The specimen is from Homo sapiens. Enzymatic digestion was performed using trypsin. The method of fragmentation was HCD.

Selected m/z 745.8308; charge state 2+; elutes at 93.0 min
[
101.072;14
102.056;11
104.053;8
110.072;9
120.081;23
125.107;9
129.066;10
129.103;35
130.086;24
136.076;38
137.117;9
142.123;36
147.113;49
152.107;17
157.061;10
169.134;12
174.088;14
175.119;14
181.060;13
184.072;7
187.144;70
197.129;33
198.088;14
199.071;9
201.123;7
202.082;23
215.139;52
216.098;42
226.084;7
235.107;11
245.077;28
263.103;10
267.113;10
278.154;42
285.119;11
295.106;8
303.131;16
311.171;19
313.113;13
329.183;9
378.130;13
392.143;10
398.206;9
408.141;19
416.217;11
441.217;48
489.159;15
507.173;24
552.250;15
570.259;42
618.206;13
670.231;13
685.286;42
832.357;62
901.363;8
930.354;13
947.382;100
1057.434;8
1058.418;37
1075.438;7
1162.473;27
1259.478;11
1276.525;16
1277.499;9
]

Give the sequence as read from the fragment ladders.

The precursor has m/z 745.8308 and charge 2+, which gives a neutral mass of 1489.647 Da.

The y series goes from the C-terminus, and its starting value is water plus a proton (19.018):
y1 147.113: +128.095 = K
y2 278.154: +131.041 = M
y3 441.217: +163.063 = Y
y4 570.259: +129.042 = E
y5 685.286: +115.027 = D
y6 832.357: +147.071 = F
y7 947.382: +115.025 = possibly D
y8 1075.438: +128.056 = Q
y9 1162.473: +87.035 = S
y10 1276.525: +114.052 = N
End of the y ladder to MH+: 214.13 = maybe L/I + T; order not shown

Starting from a proton (1.007), the b series reads from the N-terminus:
b2 215.139: +214.132 = maybe L/I + T; order not shown
b3 329.183: +114.044 = N
b4 416.217: +87.034 = S

Result: (214.132 Da)NSQ(115.025 Da)FDEYMK, incomplete where a mass is shown.

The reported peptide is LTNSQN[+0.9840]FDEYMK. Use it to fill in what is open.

214.132 Da is LT, whose residues add up to 214.132.
115.025 Da is N[+0.9840], whose residues add up to 115.027.
Total: 1489.640 Da calculated, 1489.647 Da from the precursor.

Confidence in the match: confident, 99%
Peaks accounted for: Q immonium (101.07), E immonium (102.06), M immonium (104.05), F immonium (120.08), y1-H2O (129.10), y1-NH3 (130.09), Y immonium (136.08), y1 (147.11), int NS-CO (174.09), int NS-H2O (184.07), a2 (187.14), b2-H2O (197.13), int TN-H2O (198.09), int NS (202.08), b2 (215.14), int TN (216.10), int N[+0.9840]F-CO (235.11), int DE (245.08), int N[+0.9840]F (263.10), y2 (278.15), int TNS-H2O (285.12), int TNS (303.13), b3-H2O (311.17), b3 (329.18), int N[+0.9840]FD (378.13), int FDE (392.14), b4-H2O (398.21), int DEY (408.14), b4 (416.22), y3 (441.22), int N[+0.9840]FDE (507.17), y4-H2O (552.25), y4 (570.26), y5 (685.29), y6 (832.36), y7-NH3 (930.35), y7 (947.38), y8-H2O (1057.43), y8-NH3 (1058.42), y8 (1075.44), y9 (1162.47), y10-NH3 (1259.48), y10 (1276.53)